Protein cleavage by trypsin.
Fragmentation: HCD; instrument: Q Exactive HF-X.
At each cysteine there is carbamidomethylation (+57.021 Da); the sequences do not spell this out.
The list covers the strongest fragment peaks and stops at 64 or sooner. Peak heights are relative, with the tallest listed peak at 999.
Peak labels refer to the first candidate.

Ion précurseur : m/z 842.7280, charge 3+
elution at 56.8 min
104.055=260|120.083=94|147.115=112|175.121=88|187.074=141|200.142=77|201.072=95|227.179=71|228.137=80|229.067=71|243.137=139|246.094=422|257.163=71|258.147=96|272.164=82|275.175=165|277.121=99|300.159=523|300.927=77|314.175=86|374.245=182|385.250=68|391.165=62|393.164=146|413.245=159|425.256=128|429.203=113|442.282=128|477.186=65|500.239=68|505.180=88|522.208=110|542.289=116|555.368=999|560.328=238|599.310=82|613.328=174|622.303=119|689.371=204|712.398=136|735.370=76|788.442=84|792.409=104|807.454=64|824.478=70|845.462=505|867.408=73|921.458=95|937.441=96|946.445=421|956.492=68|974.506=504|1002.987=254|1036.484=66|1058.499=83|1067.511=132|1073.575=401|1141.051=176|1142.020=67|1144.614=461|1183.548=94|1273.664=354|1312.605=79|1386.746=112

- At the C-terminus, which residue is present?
  Arginine, written R.

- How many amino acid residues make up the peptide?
  22 residues.

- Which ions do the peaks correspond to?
  175.121 -> y(1) +R; 622.303 -> y(5); 792.409 -> y(7) +GL; 921.458 -> y(8) +E; 1036.484 -> y(9) +D; 1183.548 -> y(10) +F; 1312.605 -> y(11) +E; 867.408 -> y(15)++; 946.445 -> y(17)++ +GT; 1002.987 -> y(18)++ +I; 1067.511 -> y(19)++ +E; 1141.051 -> y(20)++ +F; 246.094 -> b(2) +MN; 393.164 -> b(3) +F; 522.208 -> b(4) +E; 937.441 -> y(17)-H2O++; 1058.499 -> y(19)-H2O++; 229.067 -> b(2)-NH3; 505.180 -> b(4)-NH3; 228.137 -> int(GLG); 272.164 -> int(IGT); 385.250 -> int(IGTL); 391.165 -> int(NFE); 104.055 -> imm. M; 120.083 -> imm. F

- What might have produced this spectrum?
  MNFEIGTLGNHEFDEGLGEFNR
Match confidence: confident
Close rivals: none close
Probable co-eluting peptide: GEILEAVEGVEWVQK [z=2] - 147.115 -> y(1); 187.074 -> b(2); 275.175 -> y(2); 300.159 -> b(3); 374.245 -> y(3); 413.245 -> b(4); 542.289 -> b(5); 560.328 -> y(4); 613.328 -> b(6); 689.371 -> y(5); 712.398 -> b(7); 788.442 -> y(6); 845.462 -> y(7); 974.506 -> y(8); 1073.575 -> y(9); 1144.614 -> y(10); 1273.664 -> y(11); 1386.746 -> y(12)